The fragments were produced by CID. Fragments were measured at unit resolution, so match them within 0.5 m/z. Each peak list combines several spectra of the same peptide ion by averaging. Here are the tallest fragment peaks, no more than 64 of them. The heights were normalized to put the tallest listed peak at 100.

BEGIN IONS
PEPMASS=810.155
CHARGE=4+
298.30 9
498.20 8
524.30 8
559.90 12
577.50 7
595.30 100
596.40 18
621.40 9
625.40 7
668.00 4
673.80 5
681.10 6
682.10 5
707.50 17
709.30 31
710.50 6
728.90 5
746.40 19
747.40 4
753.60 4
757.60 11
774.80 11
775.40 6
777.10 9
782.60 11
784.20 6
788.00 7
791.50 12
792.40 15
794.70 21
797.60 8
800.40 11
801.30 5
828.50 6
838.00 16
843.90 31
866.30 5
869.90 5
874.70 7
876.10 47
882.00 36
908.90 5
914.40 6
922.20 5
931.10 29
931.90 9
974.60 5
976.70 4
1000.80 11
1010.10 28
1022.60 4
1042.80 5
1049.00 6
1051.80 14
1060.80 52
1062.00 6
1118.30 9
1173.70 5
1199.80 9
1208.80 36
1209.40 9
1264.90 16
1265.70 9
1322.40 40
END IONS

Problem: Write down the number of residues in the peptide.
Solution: Peptide length = 28 residues.

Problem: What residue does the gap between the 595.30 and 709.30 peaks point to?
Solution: The spacing comes out at 114.00. That corresponds to asparagine (N), residue mass 114.04.

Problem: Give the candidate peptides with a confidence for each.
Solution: TQQDQQHQQQLQQQLSATPQAINPPPER
Certainty: almost certain, 99%

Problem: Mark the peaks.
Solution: 298.30 [y_5^2+]; 498.20 [y_4]; 559.90 [y_10^2+]; 595.30 [y_5]; 596.40 [y_5 M+1]; 709.30 [y_6]; 746.40 [b_12^2+ or y_14^2+]; 866.30 [b_7]; 931.10 [b_15^2+]; 974.60 [b_16^2+]; 1010.10 [b_17^2+]; 1051.80 [b_18-H2O^2+]; 1060.80 [b_18^2+]; 1199.80 [b_21-H2O^2+]; 1208.80 [b_21^2+]; 1264.90 [b_22^2+]; 1322.40 [b_23^2+]